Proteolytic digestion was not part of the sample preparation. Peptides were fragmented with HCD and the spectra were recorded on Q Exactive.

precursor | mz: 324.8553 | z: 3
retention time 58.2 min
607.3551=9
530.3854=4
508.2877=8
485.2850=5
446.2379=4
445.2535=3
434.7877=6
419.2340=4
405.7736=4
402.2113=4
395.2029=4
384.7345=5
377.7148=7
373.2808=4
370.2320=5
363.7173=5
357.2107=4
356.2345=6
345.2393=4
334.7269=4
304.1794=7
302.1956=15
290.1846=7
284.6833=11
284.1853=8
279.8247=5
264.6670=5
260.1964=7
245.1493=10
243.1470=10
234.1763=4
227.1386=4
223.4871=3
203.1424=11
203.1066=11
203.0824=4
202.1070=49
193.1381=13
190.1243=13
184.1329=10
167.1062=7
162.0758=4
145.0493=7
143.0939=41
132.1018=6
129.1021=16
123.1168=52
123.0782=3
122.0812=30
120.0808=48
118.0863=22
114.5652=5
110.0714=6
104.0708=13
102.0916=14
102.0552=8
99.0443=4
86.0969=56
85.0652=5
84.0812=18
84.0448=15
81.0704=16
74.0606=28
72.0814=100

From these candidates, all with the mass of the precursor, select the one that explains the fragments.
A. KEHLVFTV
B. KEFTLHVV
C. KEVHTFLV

A, that is, KEHLVFTV.

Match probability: 0.99
Identified fragments: 72.0814 (imm(V)), 74.0606 (imm(T)), 84.0448 (imm(E-H2O)), 84.0812 (imm(K-NH3)), 86.0969 (imm(L/I)), 102.0552 (imm(E)), 110.0714 (imm(H)), 118.0863 (y1), 120.0808 (imm(F)), 304.1794 (b5^2+), 377.7148 (b6^2+), 395.2029 (b3), 419.2340 (b7-H2O^2+), 508.2877 (b4), 607.3551 (b5)